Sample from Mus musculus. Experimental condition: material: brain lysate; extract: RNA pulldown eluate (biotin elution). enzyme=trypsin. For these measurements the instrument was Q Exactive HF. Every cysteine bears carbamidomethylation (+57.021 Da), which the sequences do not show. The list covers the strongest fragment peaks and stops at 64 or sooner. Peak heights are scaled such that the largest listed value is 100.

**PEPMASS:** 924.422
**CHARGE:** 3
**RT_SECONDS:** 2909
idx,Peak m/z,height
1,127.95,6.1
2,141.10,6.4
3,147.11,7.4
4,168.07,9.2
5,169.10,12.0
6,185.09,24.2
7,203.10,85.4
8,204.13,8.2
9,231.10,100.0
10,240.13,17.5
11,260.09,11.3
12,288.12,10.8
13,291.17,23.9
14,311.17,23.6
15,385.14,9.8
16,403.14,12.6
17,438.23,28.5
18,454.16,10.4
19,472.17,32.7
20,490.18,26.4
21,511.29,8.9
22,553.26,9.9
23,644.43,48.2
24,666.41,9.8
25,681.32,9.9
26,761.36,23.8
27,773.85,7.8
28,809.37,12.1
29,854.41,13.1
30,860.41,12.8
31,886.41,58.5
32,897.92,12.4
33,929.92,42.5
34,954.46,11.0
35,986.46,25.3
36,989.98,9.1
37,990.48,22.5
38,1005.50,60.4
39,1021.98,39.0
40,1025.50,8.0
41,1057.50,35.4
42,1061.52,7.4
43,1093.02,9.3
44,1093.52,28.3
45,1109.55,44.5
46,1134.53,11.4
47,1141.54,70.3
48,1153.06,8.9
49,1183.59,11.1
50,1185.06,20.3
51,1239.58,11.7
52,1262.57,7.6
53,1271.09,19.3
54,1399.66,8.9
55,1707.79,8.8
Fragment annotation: 141.10 internal PA-CO; 147.11 y1; 169.10 internal PA; 185.09 internal SP; 203.10 a2; 204.13 y2; 231.10 b2; 240.13 internal PAA; 260.09 internal GDS; 288.12 b3; 291.17 y3; 311.17 internal PAAA; 385.14 b4-H2O; 403.14 b4; 438.23 y4; 472.17 b5-H2O; 490.18 b5; 511.29 internal PAAALS; 553.26 y5; 681.32 y6; 773.85 y13 2+; 809.37 y7; 854.41 y15-CH4SO 2+; 886.41 y15 2+; 897.92 y16-CH4SO 2+; 929.92 y16 2+; 954.46 y17-CH4SO 2+; 986.46 y17 2+; 989.98 y18-CH4SO 2+; 1005.50 y9; 1021.98 y18 2+; 1025.50 y19-CH4SO 2+; 1057.50 y19 2+; 1093.02 y20 2+; 1109.55 y21-CH4SO 2+; 1134.53 y10; 1141.54 y21 2+; 1153.06 y22-CH4SO 2+; 1185.06 y22 2+; 1262.57 y24-NH3 2+; 1271.09 y24 2+; 1399.66 y12
Top hit: TEGDSPAAALSPQM(ox)HQEPVQQDFSGK
P(correct): 99%
Modified residues: oxidation on M14; Formula: C116H179N33O44S; Theoretical neutral mass: 2770.2504 Da; Bond coverage: 21 of 25; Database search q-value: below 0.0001; Taxon: Mus musculus